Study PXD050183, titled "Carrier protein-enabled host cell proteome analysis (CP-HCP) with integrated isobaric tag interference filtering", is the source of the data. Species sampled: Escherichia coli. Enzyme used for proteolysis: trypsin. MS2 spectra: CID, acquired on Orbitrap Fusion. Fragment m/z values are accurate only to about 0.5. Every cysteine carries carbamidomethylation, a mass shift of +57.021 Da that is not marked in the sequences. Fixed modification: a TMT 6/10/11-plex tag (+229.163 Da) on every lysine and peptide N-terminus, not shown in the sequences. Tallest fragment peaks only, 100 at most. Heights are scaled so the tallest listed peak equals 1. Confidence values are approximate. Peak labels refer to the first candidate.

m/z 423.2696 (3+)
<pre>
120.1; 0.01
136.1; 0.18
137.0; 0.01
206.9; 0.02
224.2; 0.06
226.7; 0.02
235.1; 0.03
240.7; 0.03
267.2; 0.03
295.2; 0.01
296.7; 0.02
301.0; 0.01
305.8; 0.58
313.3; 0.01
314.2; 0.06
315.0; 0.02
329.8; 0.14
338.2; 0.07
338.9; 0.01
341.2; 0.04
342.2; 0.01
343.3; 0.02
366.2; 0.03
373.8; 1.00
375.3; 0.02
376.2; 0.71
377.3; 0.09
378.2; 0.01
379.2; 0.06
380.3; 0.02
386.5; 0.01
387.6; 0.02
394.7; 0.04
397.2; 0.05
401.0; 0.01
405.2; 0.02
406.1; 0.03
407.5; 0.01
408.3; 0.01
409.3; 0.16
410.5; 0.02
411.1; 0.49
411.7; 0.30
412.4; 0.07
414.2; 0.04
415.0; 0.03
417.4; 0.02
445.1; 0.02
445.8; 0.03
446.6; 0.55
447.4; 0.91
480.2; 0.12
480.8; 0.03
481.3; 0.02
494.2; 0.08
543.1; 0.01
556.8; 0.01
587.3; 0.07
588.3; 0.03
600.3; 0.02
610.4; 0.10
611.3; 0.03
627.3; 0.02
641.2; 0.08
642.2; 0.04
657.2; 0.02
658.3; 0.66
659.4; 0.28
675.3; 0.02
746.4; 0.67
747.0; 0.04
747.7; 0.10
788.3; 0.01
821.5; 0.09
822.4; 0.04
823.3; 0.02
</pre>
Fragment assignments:
m/z 376.2: y1 +K
m/z 447.4: y2 +A
m/z 224.2: y2^2
m/z 610.4: y3 +Y
m/z 305.8: y3^2
m/z 341.2: y4^2 +A
m/z 343.3: b1 +L
m/z 587.3: b3 +PF
m/z 658.3: b4 +A
m/z 329.8: b4^2
m/z 821.5: b5 +Y
m/z 411.1: b5^2
m/z 446.6: b6^2 +A
m/z 136.1: immonium Y
m/z 377.3: y1 iso1
m/z 588.3: b3 iso1
m/z 611.3: y3 iso1
m/z 659.4: b4 iso1
m/z 822.4: b5 iso1
Possible sequences: {"LPFAYAK": "confident, 98%"}
Modifications: only the fixed ones
Elemental formula: C57[13C]8H100N10[15N]2O13
Calculated monoisotopic mass: 1266.7742 Da
Error: +10.1 ppm
Share of listed intensity explained: 58%
Cleavages seen: 5 of 6
Protein's organism: Escherichia coli